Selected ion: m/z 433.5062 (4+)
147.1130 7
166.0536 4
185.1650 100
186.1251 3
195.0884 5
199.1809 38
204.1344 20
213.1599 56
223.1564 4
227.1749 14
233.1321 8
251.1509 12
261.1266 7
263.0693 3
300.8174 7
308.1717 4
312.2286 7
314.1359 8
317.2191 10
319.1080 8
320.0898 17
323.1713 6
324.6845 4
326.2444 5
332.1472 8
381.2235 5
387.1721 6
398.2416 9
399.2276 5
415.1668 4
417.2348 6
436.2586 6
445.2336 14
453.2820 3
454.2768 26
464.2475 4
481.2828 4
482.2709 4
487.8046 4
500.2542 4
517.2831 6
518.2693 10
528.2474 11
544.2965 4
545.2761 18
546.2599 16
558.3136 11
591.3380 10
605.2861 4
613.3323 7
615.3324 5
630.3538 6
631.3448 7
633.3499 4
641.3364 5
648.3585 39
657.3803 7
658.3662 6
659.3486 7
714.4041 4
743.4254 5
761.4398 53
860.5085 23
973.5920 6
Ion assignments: 147.1130 -> y(1) +K, 204.1344 -> y(2) +G, 317.2191 -> y(3) +L, 454.2768 -> y(4) +H, 591.3380 -> y(5) +H, 648.3585 -> y(6) +G, 324.6845 -> y(6)(2+), 761.4398 -> y(7) +L, 381.2235 -> y(7)(2+), 860.5085 -> y(8) +V, 973.5920 -> y(9) +I, 227.1749 -> b(2) +LL, 399.2276 -> b(4) +GN(deam), 546.2599 -> b(5) +M(ox), 659.3486 -> b(6) +I, 186.1251 -> y(2)-H2O, 528.2474 -> b(5)-H2O, 641.3364 -> b(6)-H2O, 630.3538 -> b(12)-H2O(2+), 199.1809 -> a(2), 631.3448 -> a(6), 185.1650 -> internal IV-CO, 195.0884 -> internal GH, 213.1599 -> internal IV, 223.1564 -> internal HL-CO, 233.1321 -> internal M(ox)I-CO, 251.1509 -> internal HL, 261.1266 -> internal M(ox)I, 263.0693 -> internal N(deam)M(ox), 308.1717 -> internal LGH, 312.2286 -> internal VIV, 320.0898 -> internal GN(deam)M(ox), 326.2444 -> internal IVI, 332.1472 -> internal GHH, 445.2336 -> internal LGHH
Likeliest peptide: LLGN(deam)M(ox)IVIVLGHHLGK (fairly high, 85%)
Modifications: deamidation on N4 and oxidation on M5
Formula: C79H135N21O20S
Monoisotopic mass: 1729.9913 Da
Error: +2.5 ppm
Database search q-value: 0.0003
Observed mass: 1729.996 Da
Residues whose order the peaks leave open: G3-N4

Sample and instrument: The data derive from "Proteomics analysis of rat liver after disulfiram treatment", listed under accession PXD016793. Species: Rattus norvegicus. Proteins were subjected to digestion with trypsin. Instrument = Q Exactive; fragmentation = HCD.